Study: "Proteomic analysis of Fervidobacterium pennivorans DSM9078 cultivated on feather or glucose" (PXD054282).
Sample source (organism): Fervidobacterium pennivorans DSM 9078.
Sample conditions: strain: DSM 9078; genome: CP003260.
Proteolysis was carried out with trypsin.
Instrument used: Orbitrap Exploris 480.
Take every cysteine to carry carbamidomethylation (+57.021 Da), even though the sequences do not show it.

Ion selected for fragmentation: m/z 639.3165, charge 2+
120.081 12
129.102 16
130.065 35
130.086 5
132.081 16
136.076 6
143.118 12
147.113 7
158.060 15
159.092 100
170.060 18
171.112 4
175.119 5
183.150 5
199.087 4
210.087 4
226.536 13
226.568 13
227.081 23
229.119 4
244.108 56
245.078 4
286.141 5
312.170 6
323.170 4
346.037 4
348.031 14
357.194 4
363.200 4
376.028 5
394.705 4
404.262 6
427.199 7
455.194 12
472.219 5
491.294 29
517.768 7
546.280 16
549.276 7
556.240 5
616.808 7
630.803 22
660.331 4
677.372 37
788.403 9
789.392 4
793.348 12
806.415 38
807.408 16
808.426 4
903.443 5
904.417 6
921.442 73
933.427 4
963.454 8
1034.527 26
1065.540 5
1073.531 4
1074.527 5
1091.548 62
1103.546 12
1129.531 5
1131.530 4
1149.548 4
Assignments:
m/z 147.113: y1
m/z 404.262: y3
m/z 491.294: y4
m/z 677.372: y5
m/z 806.415: y6
m/z 921.442: y7
m/z 1034.527: y8
m/z 517.768: y8²⁺
m/z 1091.548: y9
m/z 546.280: y9²⁺
m/z 244.108: b2
m/z 357.194: b3
m/z 472.219: b4
m/z 1131.530: b9
m/z 129.102: y1-H2O
m/z 130.086: y1-NH3
m/z 788.403: y6-H2O
m/z 789.392: y6-NH3
m/z 394.705: y6-H2O²⁺
m/z 904.417: y7-NH3
m/z 1073.531: y9-H2O
m/z 1074.527: y9-NH3
m/z 630.803: prec-NH3²⁺
m/z 143.118: internal-GI-CO
m/z 171.112: internal-GI
m/z 229.119: internal-ID
m/z 245.078: internal-DE
m/z 286.141: internal-GID
m/z 159.092: imm W
Assignment: WGIDEWSTRK - 99%
Mods: none; Elemental formula: C58H84N16O17; Precursor mass error: -1.2 ppm; Intensity explained: 64%; Backbone bonds with an ion: 8 of 9; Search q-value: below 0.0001; Protein match: ABC-type dipeptide transport system, periplasmic component (Ferpe_0761, H9UBI5); Observed mass: 1276.618 Da